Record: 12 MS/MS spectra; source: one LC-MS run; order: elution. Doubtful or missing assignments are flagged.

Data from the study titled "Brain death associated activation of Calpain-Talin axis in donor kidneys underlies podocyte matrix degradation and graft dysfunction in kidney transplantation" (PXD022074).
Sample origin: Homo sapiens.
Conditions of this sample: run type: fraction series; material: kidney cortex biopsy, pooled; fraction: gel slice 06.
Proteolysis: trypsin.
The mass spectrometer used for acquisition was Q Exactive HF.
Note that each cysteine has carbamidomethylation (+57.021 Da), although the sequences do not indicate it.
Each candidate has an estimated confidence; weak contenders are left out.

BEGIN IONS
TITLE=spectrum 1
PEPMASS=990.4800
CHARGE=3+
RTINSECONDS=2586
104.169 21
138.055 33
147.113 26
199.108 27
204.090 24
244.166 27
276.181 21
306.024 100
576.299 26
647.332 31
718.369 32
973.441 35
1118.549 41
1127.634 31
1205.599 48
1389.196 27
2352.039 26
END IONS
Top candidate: TPETTESQVKDSSLCVSGETLAAGTSSPK via the M+2 peak
ID confidence: highly likely
Mods: only the fixed ones | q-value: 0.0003 | Protein's organism: Homo sapiens
Ions assigned:
147.113: y1
199.108: b2
244.166: y2
576.299: y6
647.332: y7
718.369: y8
973.441: b9
1118.549: y12
1205.599: y13

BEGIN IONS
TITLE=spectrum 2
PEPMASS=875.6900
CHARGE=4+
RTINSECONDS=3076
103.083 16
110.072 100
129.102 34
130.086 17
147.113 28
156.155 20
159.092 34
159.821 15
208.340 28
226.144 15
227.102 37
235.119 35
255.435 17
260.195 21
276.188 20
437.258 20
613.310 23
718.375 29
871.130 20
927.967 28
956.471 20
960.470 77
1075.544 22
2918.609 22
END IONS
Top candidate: HPELLQPYDPEKNELNLQNHQPSESNWLK via the M+2 peak
ID confidence: about even
Runners-up: HPELLQPYDPEKNELNLQN[+0.9840]HQPSESNWLK via the M+1 peak, less likely
Ions assigned (best match):
110.072: Imm-H
129.102: y1-H2O
130.086: y1-NH3
147.113: y1
159.092: Imm-W
227.102: PE internal
235.119: b2
260.195: y2
613.310: y10^2
718.375: b6
960.470: y8

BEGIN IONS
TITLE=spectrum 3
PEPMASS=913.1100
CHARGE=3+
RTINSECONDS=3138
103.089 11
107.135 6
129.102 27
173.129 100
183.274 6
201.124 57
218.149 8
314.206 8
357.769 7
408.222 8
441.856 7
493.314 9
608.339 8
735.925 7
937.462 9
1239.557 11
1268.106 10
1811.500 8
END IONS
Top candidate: TVLSANADHMAQIEGLM[+15.9949]DDVDFKAK via the M+2 peak
ID confidence: about even
Runners-up: TVLSANADHM[+15.9949]AQIEGLMDDVDFKAK via the M+2 peak, about even
Protein's organism: Homo sapiens
Ions assigned (best match):
129.102: y1-H2O
173.129: a2
201.124: b2
218.149: y2
314.206: b3
493.314: y4
608.339: y5
937.462: y8
1239.557: b12
1268.106: y23^2

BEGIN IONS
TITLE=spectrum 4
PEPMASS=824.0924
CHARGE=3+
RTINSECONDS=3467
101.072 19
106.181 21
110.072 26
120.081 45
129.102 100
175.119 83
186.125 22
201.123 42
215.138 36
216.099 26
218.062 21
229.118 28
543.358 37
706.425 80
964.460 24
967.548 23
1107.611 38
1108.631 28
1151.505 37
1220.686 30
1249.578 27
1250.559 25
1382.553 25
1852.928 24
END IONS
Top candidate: EEFDRLDSSAVLDTGKYVGLVR via the M+1 peak
ID confidence: about even
Ions assigned:
120.081: Imm-F
175.119: y1
543.358: y5
706.425: y6
1107.611: y10
1220.686: y11
1249.578: b11

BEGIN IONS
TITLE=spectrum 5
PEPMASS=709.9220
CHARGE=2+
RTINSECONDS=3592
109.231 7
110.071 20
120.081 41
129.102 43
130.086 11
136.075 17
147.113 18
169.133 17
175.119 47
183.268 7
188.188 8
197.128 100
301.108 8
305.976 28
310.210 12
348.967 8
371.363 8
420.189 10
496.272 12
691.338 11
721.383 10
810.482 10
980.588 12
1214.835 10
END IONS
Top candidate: [+26.0157]-LGIEGLSLHNVLK
ID confidence: more likely than not
Ions assigned:
110.071: Imm-H
129.102: y1-H2O
130.086: y1-NH3
147.113: y1
169.133: a2
197.128: b2
310.210: b3
496.272: b5
810.482: y7
980.588: y9

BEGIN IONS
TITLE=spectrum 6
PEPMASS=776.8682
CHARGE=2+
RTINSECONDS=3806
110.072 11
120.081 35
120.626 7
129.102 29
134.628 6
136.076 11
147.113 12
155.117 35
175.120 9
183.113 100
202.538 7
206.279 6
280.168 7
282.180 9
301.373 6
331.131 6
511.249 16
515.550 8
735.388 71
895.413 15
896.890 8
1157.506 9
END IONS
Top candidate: [+26.0157]-VGVNDFCPMGFGVK
ID confidence: highly likely
Mods: an acetaldehyde adduct on the N-terminus | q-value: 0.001 | Protein's organism: Homo sapiens
Ions assigned:
120.081: Imm-F
129.102: y1-H2O
147.113: y1
155.117: a2
183.113: b2
282.180: b3
511.249: b5
735.388: y7
895.413: y8
1157.506: y10

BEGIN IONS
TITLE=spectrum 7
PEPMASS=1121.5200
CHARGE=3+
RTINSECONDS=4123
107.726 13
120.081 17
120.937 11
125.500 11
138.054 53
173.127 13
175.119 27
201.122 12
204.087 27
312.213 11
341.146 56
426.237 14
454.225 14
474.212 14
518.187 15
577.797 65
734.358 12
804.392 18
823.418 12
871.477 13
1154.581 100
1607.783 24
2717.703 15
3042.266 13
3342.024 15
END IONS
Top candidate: LSFSDDIEQTMEEEVPQDIPPTELHFGEK via the M+2 peak
ID confidence: about even
Runners-up: LSFSDDIEQ[+0.9840]TMEEEVPQDIPPTELHFGEK via the M+1 peak, less likely
Ions assigned (best match):
120.081: Imm-F
173.127: a2
201.122: b2
341.146: PQD internal
454.225: EVPQ internal
577.797: y10^2
804.392: y14^2
1154.581: y10
1607.783: y14

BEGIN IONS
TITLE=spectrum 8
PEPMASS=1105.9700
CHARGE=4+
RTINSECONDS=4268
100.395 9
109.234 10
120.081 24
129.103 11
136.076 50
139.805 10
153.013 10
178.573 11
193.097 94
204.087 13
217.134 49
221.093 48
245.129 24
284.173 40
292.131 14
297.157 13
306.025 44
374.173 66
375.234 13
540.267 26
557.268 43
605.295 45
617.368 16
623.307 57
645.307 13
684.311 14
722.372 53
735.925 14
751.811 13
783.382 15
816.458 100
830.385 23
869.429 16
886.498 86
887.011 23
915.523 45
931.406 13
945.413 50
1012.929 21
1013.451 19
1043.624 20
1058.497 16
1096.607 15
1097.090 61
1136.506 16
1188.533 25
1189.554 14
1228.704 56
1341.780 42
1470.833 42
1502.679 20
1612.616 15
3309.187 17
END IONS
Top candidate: GYESDMN[+0.9840]WEKGEGQPFEYFVYGAACSEVEIDCLTGDHK via the M+2 peak
ID confidence: about even
Runners-up: GYESDMNWEKGEGQ[+0.9840]PFEYFVYGAACSEVEIDCLTGDHK via the M+2 peak, less likely; GYESDMNWEKGEGQPFEYFVYGAACSEVEIDCLTGDHK via the M+3 peak, less likely
Protein's organism: Homo sapiens
Ions assigned (best match):
120.081: Imm-F
129.103: y1-H2O
136.076: Imm-Y
193.097: a2
221.093: b2
284.173: y2
292.131: YGA internal
374.173: PFE internal
557.268: y5
830.385: y7
931.406: y17^2
945.413: y8
1012.929: y18^2
1058.497: y9
1502.679: y13
1612.616: b14

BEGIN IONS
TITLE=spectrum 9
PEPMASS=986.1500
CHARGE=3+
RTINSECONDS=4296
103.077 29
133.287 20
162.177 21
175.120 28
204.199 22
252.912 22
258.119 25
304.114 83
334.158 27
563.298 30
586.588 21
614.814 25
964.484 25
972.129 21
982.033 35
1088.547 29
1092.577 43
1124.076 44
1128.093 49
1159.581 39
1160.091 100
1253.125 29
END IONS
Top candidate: TSDFWAALEEASRLPVKEVM[+15.9949]DTWTR via the M+2 peak
ID confidence: more likely than not
Runners-up: TSDFWAALEEASRLP[+15.9949]VKEVMDTWTR via the M+2 peak, less likely
Protein's organism: Homo sapiens
Ions assigned (best match):
175.120: y1
304.114: b3
563.298: y4
1088.547: y18^2
1124.076: y19^2
1159.581: y20^2
1160.091: y20^2 13C

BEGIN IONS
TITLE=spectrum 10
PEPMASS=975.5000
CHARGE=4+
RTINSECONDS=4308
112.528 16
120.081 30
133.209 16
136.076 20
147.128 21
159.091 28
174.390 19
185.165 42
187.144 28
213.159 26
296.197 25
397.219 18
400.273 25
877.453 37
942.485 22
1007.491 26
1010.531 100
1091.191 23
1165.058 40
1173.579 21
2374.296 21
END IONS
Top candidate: IVTIAEPFNTELQLWQMESFFAKYPQAGAGEKPR via the M+2 peak
ID confidence: less likely
Runners-up: IVTIAEPFNTELQLWQ[+0.9840]MESFFAKYPQAGAGEKPR via the M+1 peak, less likely
Ions assigned (best match):
120.081: Imm-F
136.076: Imm-Y
159.091: Imm-W
185.165: a2
213.159: b2
296.197: b3-H2O
877.453: y16^2
1007.491: y18^2
1010.531: y10
1173.579: y11

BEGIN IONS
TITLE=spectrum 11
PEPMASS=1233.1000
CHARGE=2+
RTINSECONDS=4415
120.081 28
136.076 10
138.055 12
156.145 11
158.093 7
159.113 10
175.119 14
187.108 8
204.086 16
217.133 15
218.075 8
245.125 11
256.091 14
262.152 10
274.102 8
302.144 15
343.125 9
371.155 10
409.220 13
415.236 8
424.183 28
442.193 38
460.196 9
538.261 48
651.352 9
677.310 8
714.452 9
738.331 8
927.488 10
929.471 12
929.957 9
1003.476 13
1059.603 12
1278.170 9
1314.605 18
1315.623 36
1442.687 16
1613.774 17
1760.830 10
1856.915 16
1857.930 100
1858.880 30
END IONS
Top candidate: SVDSAFPFGLQGNSEYLIEFSR via the M+2 peak
ID confidence: more likely than not
Runners-up: SVDSAFPFGLQGN[+0.9840]SEYLIEFSR via the M+1 peak, less likely
Protein's organism: Homo sapiens
Ions assigned (best match):
120.081: Imm-F
136.076: Imm-Y
158.093: y1-NH3
159.113: a2
175.119: y1
187.108: b2
245.125: y2-NH3
256.091: DSA-H2O internal
262.152: y2
274.102: DSA internal
371.155: b4-H2O
409.220: y3
415.236: PFGL internal
442.193: b5-H2O
460.196: b5
538.261: y4
651.352: y5
927.488: y7
1003.476: b10-H2O
1442.687: y12
1856.915: y16
1857.930: y16 13C

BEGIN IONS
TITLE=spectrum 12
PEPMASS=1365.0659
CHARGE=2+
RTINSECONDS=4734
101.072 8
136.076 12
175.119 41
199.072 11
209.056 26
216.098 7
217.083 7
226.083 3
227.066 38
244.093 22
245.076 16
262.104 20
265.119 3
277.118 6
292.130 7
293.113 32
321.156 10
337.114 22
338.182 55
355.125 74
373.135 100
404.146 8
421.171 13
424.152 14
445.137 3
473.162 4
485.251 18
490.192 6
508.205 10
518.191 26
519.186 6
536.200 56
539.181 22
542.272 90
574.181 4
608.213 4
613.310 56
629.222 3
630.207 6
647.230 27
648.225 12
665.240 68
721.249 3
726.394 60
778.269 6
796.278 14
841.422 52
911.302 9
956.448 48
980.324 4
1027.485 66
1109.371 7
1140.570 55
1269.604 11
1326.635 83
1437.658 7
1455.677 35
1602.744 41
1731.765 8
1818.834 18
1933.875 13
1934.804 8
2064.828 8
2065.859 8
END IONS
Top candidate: [+42.0106]-DSQYEMDSEFEGELADDLAGFYR
ID confidence: highly likely
Mods: acetylation on the N-terminus | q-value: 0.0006 | Protein's organism: Homo sapiens
Ions assigned:
101.072: Imm-Q
136.076: Imm-Y
175.119: y1
216.098: SQ internal
217.083: a2
227.066: b2-H2O
245.076: b2
265.119: YE-CO internal
277.118: EF internal
292.130: QY internal
293.113: YE internal
321.156: y2-NH3
338.182: y2
355.125: b3-H2O
373.135: b3
421.171: QYE internal
424.152: YEM internal
485.251: y3
508.205: a4
518.191: b4-H2O
536.200: b4
539.181: YEMD internal
542.272: y4
613.310: y5
647.230: b5-H2O
665.240: b5
726.394: y6
778.269: b6-H2O
796.278: b6
841.422: y7
911.302: b7
956.448: y8
980.324: b8-H2O
1027.485: y9
1109.371: b9-H2O
1140.570: y10
1269.604: y11
1326.635: y12
1437.658: y13-H2O
1455.677: y13
1602.744: y14
1818.834: y16